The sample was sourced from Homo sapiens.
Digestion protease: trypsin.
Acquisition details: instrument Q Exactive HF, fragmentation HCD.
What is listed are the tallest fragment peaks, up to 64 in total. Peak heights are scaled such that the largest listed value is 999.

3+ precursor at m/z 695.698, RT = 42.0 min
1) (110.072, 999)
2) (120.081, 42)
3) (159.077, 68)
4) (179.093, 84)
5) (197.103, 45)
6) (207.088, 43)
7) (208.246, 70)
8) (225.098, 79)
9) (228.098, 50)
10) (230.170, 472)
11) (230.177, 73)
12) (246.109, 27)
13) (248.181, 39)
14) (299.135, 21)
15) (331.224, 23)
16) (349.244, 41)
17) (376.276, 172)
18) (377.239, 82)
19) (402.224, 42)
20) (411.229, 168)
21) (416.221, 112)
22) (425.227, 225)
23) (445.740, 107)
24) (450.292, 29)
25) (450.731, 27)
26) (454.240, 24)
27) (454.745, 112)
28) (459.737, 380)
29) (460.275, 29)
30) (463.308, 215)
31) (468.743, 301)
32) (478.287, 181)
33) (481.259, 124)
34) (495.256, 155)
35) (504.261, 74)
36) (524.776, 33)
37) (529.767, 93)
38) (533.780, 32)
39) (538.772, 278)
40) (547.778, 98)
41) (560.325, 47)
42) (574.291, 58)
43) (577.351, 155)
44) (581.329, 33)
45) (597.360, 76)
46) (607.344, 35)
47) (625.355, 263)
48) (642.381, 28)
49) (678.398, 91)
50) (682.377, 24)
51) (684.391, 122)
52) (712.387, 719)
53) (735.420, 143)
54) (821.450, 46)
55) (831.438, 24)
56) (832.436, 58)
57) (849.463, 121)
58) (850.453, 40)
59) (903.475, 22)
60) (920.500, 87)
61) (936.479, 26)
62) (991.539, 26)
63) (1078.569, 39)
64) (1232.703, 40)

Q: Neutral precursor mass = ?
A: 2084.072 Da, calculated as (m/z − 1.00728) × 3.

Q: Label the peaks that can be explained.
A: [(110.072, "Imm-H"), (120.081, "Imm-F"), (159.077, "SA internal"), (197.103, "SH-28 internal"), (207.088, "SH-18 internal"), (225.098, "SH internal"), (228.098, "SAS-18 internal"), (230.170, "whole tag"), (246.109, "SAS internal"), (349.244, "a1"), (376.276, "y1"), (377.239, "b1"), (416.221, "b5-18^2+"), (425.227, "b5^2+"), (450.292, "a2"), (459.737, "b6-18^2+"), (460.275, "b2-18"), (463.308, "y2"), (468.743, "b6^2+"), (478.287, "b2"), (495.256, "b7-18^2+"), (504.261, "b7^2+"), (538.772, "b8-18^2+"), (547.778, "b8^2+"), (560.325, "y3-17"), (574.291, "b9-18^2+"), (577.351, "y3"), (597.360, "a3"), (607.344, "b3-18"), (625.355, "b3"), (678.398, "y4"), (684.391, "a4"), (712.387, "b4"), (735.420, "y5"), (831.438, "b5-18"), (832.436, "y6-17"), (849.463, "y6"), (903.475, "y7-17"), (920.500, "y7"), (936.479, "b6"), (991.539, "y8"), (1078.569, "y9")]

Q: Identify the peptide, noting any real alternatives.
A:
1. [+229.1629]-FTFSHSASAANGTNSK[+229.1629]	very high

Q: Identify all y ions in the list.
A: y1, y2, y3, y4, y5, y6, y7, y8 and y9.

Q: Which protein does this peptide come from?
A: Serine/threonine-protein phosphatase 4 regulatory subunit 3B (PPP4R3B, Q5MIZ7), residues 774 to 789.

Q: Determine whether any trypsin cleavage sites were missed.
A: None present.